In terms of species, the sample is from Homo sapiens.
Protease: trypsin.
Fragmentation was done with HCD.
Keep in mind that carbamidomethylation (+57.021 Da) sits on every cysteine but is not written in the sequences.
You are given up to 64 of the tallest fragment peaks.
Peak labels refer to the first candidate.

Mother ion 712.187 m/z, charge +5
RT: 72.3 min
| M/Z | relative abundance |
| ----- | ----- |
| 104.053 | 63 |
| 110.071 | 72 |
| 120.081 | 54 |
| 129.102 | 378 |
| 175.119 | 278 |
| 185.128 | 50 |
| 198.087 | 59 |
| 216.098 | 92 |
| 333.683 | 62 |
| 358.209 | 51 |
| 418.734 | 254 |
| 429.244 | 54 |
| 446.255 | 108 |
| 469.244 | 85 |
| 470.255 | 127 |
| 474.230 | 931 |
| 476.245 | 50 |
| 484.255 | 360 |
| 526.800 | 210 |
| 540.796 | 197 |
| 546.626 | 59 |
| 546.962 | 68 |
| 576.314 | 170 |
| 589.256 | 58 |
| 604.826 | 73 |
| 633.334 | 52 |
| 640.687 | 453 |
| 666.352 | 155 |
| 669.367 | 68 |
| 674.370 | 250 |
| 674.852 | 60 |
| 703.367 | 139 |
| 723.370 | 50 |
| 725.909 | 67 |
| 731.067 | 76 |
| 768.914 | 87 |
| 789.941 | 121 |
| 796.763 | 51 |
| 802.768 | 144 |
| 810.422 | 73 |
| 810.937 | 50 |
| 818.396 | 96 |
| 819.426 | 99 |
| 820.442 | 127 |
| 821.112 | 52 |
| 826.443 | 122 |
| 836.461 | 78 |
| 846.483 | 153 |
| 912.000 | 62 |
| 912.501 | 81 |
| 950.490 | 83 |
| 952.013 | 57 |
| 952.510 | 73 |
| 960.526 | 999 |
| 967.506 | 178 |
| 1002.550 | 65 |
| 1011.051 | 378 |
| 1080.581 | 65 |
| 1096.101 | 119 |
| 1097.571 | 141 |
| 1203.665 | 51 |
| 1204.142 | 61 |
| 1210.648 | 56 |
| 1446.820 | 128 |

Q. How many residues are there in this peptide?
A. 33 amino acid residues.

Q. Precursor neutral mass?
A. From (m/z − 1.00728) × 5 we get 3555.899 Da.

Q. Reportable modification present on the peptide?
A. Modifications to report: none.

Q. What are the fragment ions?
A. 104.053 (M immonium); 110.071 (H immonium); 175.119 (y1); 185.128 (internal LA); 198.087 (internal GGT-18); 216.098 (internal GGT); 333.683 (b6^2); 418.734 (b8^2); 474.230 (y4); 484.255 (b9^2); 540.796 (b10^2); 546.626 (b17^3); 546.962 (b17^3+i); 576.314 (b11^2); 589.256 (y5); 604.826 (b12^2); 633.334 (b13^2); 640.687 (y16^3); 666.352 (b6); 669.367 (y11^2); 674.370 (y17^3); 674.852 (b14-18^2); 703.367 (b15-18^2); 725.909 (y12^2); 731.067 (y19^3); 768.914 (b16^2); 789.941 (y13^2); 802.768 (y22^3); 818.396 (y7); 826.443 (y23^3); 836.461 (b8); 846.483 (y14^2); 912.000 (y15^2); 912.501 (y15^2+i); 952.013 (y16-17^2); 952.510 (y16-17^2+i); 960.526 (y16^2); 967.506 (b9); 1011.051 (y17^2); 1080.581 (b10); 1096.101 (y19^2)

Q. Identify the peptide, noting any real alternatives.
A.
- KTLADHLGMIAGGTGITPMLQLIRHITKDPSDR: 99%

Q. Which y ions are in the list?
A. y1, y4, y5, y7, y11, y12, y13, y14, y15, y16, y17, y19, y22 and y23.

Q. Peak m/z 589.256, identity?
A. Assignment for m/z 589.256: y5, i.e. the last 5 residues (DPSDR), charge 1+.